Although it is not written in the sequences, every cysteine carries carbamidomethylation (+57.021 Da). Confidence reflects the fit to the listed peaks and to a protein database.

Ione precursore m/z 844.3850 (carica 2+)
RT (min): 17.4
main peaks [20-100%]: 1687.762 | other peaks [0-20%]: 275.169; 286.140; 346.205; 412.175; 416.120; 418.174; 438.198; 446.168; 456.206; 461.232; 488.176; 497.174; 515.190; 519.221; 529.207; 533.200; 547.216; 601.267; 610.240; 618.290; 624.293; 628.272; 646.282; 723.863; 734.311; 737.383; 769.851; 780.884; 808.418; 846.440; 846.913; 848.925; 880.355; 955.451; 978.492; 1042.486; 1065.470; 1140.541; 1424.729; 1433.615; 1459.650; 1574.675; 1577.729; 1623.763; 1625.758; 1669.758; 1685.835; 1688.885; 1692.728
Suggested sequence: LDGCTVSM(ox)ALYDAAGK
Confidence: 99%
Molecular formula: C70H114N18O26S2
Mass error: -2.3 ppm
Bonds covered: 13 of 15
Organism: Akkermansia muciniphila
Observed mass: 1686.755 Da
Order not shown by the fragments: A14-K16
Ions assigned:
- y3, 275.169
- b3, 286.140
- y4, 346.205
- a4, 418.174
- b4, 446.168
- y5, 461.232
- a5, 519.221
- b5-H2O, 529.207
- b5, 547.216
- a6, 618.290
- y6, 624.293
- b6-H2O, 628.272
- b6, 646.282
- y7, 737.383
- y8, 808.418
- b8, 880.355
- y9, 955.451
- y10, 1042.486
- y14, 1459.650
- y15, 1574.675
- parent, 1687.762

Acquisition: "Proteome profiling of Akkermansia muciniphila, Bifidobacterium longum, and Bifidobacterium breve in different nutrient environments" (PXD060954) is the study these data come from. This one is from Akkermansia muciniphila ATCC BAA-835. The study asks how glycans shape growth and protein expression of Akkermansia muciniphila, Bifidobacterium breve and Bifidobacterium longum in monoculture and pairwise co-culture. Cultures were grown anaerobically for 24 h in BHI base medium alone or with glucose + N-acetylglucosamine, mucin or arabinoxylan, with three biological replicates each, and analysed by label-free proteomics. Conditions of this sample: strain: ATCC BAA-835; treatment: monoculture; medium: BHI base medium; material: cell pellet; time: 24 h. The sample was digested using trypsin. The instrument was timsTOF Pro.